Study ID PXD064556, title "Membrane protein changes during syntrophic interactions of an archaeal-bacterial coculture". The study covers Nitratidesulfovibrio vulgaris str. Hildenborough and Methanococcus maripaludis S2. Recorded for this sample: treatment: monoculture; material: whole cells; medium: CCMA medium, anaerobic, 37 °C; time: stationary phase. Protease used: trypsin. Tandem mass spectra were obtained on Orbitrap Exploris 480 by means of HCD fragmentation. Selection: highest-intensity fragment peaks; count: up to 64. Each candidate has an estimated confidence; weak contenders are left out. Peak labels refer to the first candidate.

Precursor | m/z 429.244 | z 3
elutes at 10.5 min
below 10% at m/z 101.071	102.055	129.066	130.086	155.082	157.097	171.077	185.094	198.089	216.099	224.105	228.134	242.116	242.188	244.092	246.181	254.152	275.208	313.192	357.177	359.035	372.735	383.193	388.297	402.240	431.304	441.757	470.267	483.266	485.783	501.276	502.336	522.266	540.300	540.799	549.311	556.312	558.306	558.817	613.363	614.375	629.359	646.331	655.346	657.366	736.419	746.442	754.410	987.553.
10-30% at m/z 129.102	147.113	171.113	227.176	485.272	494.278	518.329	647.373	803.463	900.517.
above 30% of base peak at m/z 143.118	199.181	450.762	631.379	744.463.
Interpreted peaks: {"101.071": "internal GA-CO", "102.055": "immonium E", "129.066": "internal GA", "129.102": "y1-H2O", "130.086": "y1-NH3", "143.118": "a2", "147.113": "y1", "155.082": "internal PG", "157.097": "internal GV", "171.113": "b2", "185.094": "internal SP", "198.089": "internal GAS-H2O", "216.099": "internal GAS", "224.105": "internal SPG-H2O", "228.134": "b3", "242.116": "internal SPG", "246.181": "y2", "254.152": "internal PGV", "383.193": "internal PGVE", "402.240": "y8²⁺", "441.757": "y9-H2O²⁺", "450.762": "y9²⁺", "485.272": "y10-H2O²⁺", "494.278": "y10²⁺", "518.329": "y5", "522.266": "b7-H2O", "558.306": "y12²⁺", "629.359": "y6-H2O", "647.373": "y6", "746.442": "y7", "803.463": "y8", "900.517": "y9", "987.553": "y10"}
Plausible peptides:
- GIGASPGVESGKVK [0.99]
Modifications: none | Chemical formula: C55H96N16O19 | Bond coverage: 10 of 13 | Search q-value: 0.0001 | Source protein: Phosphoenolpyruvate synthase (ppsA, Q6LY97) | Protein positions: 340-353 | Organism: Methanococcus maripaludis | Residues the ladder does not order: G1-I2, S10-K12